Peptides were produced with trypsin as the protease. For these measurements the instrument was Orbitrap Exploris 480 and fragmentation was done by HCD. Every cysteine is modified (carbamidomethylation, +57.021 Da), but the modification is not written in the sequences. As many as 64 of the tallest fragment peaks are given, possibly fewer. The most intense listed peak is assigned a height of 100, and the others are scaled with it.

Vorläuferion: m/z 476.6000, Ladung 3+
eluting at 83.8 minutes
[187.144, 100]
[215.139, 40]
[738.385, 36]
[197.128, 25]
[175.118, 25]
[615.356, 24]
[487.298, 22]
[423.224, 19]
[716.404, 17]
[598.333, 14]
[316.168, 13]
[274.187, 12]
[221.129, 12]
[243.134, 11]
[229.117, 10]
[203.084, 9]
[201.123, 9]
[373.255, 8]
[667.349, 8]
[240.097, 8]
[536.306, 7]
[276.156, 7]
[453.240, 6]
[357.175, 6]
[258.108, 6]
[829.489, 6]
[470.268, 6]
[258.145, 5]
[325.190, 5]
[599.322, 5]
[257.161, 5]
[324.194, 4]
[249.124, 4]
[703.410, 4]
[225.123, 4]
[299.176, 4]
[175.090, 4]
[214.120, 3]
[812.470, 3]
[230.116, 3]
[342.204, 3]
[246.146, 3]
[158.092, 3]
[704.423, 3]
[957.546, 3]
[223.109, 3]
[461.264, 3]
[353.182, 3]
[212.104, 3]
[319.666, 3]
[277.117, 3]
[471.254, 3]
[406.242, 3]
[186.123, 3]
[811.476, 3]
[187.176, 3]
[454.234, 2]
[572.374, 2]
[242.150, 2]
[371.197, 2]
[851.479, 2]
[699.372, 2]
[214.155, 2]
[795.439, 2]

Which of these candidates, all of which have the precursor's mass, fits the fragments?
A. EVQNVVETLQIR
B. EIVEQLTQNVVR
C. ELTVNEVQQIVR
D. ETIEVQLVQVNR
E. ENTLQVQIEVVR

The answer is B, EIVEQLTQNVVR.

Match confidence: firm, 99%
Peak assignments: [(175.12, "y1 +R"), (274.19, "y2 +V"), (373.26, "y3 +V"), (487.30, "y4 +N"), (615.36, "y5 +Q"), (716.40, "y6 +T"), (829.49, "y7 +L"), (957.55, "y8 +Q"), (243.13, "b2 +EI"), (342.20, "b3 +V"), (158.09, "y1-NH3"), (257.16, "y2-NH3"), (470.27, "y4-NH3"), (598.33, "y5-NH3"), (699.37, "y6-NH3"), (811.48, "y7-H2O"), (406.24, "y7-H2O++"), (225.12, "b2-H2O"), (324.19, "b3-H2O"), (215.14, "a2"), (357.18, "internal VEQ"), (471.25, "internal QLTQ")]
Likely co-fragmented peptide: TLAMIFEK (2+, m/z 476.76): y2 276.16, y3 423.22, y4 536.31, y5 667.35, y6 738.39